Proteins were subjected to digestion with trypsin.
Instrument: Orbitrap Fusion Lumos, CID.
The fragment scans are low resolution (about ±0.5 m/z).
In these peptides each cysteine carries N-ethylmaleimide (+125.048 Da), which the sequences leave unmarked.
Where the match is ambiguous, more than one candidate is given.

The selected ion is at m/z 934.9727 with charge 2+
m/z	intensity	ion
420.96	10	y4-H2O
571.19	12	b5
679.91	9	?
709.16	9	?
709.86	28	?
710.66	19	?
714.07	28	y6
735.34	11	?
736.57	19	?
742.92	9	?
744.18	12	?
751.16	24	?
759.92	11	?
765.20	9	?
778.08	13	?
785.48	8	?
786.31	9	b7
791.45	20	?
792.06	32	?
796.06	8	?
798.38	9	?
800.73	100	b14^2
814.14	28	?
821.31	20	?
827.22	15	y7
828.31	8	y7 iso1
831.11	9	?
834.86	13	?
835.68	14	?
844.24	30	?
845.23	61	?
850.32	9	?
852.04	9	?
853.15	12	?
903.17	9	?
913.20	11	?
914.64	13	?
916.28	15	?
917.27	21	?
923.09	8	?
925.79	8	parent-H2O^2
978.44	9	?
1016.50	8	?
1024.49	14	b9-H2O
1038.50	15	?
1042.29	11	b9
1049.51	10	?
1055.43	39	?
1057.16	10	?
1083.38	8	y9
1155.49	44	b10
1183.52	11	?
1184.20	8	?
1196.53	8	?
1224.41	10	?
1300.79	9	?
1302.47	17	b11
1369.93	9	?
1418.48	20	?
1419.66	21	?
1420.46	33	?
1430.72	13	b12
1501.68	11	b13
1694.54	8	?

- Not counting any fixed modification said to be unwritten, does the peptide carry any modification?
  No reportable modification.

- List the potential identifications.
  KIEEASQQQIFQAVSY (99%)

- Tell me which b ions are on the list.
  b5, b7, b9, b10, b11, b12, b13 and b14.

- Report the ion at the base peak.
  m/z 800.73: b14^2, the first 14 residues (KIEEASQQQIFQAV), charge 2+.

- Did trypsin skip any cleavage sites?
  Cleavage did not occur after K1; the total is 1.

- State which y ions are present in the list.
  y6, y7 and y9.